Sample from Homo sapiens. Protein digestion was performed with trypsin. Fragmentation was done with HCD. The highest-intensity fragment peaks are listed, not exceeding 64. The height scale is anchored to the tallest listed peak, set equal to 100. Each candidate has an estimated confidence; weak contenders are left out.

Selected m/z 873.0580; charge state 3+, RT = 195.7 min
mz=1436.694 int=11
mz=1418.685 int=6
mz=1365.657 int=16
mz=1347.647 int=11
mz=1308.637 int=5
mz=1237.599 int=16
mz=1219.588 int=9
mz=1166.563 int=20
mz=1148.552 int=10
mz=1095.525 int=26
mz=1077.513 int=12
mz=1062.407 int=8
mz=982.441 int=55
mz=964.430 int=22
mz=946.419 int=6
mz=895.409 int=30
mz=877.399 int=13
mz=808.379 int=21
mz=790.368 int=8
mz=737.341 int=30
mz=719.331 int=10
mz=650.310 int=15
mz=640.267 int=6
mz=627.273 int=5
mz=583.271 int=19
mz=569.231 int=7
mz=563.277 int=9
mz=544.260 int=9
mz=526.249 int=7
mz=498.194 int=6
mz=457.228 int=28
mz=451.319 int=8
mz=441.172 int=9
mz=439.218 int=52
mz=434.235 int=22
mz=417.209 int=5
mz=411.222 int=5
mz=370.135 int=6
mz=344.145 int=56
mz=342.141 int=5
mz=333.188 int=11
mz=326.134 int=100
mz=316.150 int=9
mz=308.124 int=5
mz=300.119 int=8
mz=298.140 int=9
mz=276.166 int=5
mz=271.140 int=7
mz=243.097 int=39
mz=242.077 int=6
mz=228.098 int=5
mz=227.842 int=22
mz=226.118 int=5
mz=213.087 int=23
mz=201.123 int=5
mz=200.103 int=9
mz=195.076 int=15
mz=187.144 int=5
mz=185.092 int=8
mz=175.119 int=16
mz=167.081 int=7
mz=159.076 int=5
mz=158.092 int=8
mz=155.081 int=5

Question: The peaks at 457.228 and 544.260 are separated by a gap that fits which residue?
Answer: Spacing 87.032 -> serine (S), residue mass 87.032.

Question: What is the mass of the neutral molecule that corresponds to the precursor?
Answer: Taking the proton mass 1.00728 off the m/z and then multiplying by 3 gives 2616.152 Da.

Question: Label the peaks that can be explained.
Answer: 326.134 -> b3-18, 344.145 -> b3, 982.441 -> y10, 439.218 -> b4-18, 243.097 -> b2, 737.341 -> y7, 895.409 -> y9, 457.228 -> b4, 1095.525 -> y11, 964.430 -> y10-18, 434.235 -> y4, 808.379 -> y8, 1166.563 -> y12, 583.271 -> b6-18, 175.119 -> y1, 1365.657 -> y15, 1237.599 -> y13, 650.310 -> y6, 877.399 -> y9-18, 1077.513 -> y11-18, 1436.694 -> y16, 1347.647 -> y15-18, 333.188 -> y3, 1148.552 -> y12-18, 719.331 -> y7-18, 200.103 -> int. GAA, 544.260 -> b5, 563.277 -> y5, 316.150 -> a3, 1219.588 -> y13-18, 790.368 -> y8-18, 158.092 -> y1-17, 526.249 -> b5-18, 271.140 -> int. AAGA, 1418.685 -> y16-18, 276.166 -> y2, 159.076 -> int. SA, 1308.637 -> y14, 417.209 -> y4-17, 201.123 -> int. LS

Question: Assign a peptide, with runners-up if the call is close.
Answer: (ac)-AETLSGLGDS(ph)GAAGAAALSSASSETGTR
Reliability: 0.95

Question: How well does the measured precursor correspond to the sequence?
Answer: Expected m/z 873.0590; deviation -1.2 ppm.

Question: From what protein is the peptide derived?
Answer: Scaffold attachment factor B1 (SAFB, Q15424), residues 2 to 29.

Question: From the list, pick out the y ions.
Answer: y1, y2, y3, y4, y5, y6, y7, y8, y9, y10, y11, y12, y13, y14, y15 and y16.